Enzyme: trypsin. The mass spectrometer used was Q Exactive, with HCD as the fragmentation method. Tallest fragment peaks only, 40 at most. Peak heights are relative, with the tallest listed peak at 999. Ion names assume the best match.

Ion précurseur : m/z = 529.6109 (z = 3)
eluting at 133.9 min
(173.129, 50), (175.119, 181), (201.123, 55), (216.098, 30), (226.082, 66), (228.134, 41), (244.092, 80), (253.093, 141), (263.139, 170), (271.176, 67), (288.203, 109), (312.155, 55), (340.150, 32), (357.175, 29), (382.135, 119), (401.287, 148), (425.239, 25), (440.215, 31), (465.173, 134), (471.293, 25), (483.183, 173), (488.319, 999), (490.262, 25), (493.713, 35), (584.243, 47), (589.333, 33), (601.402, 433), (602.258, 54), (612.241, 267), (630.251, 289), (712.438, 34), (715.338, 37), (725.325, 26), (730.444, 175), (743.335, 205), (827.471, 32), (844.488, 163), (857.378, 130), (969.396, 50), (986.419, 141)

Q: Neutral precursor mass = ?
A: Neutral mass: 1585.811 Da; formula: (m/z − 1.00728) × 3.

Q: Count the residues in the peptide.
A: Residue count: 13.

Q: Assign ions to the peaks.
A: 173.129 -> LS-CO internal, 175.119 -> y1, 201.123 -> LS internal, 216.098 -> NE-CO internal, 226.082 -> NE-H2O internal, 228.134 -> LN internal, 244.092 -> NE internal, 253.093 -> b2, 271.176 -> y2-NH3, 288.203 -> y2, 357.175 -> LNE internal, 382.135 -> b3, 401.287 -> y3, 465.173 -> b4-H2O, 471.293 -> y4-NH3, 483.183 -> b4, 488.319 -> y4, 493.713 -> b8²⁺, 601.402 -> y5, 602.258 -> a5, 612.241 -> b5-H2O, 630.251 -> b5, 712.438 -> y6-H2O, 715.338 -> a6, 725.325 -> b6-H2O, 730.444 -> y6, 743.335 -> b6, 844.488 -> y7, 857.378 -> b7, 969.396 -> b8-NH3, 986.419 -> b8

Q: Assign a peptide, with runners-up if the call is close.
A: DHETFLNELSLLR, firm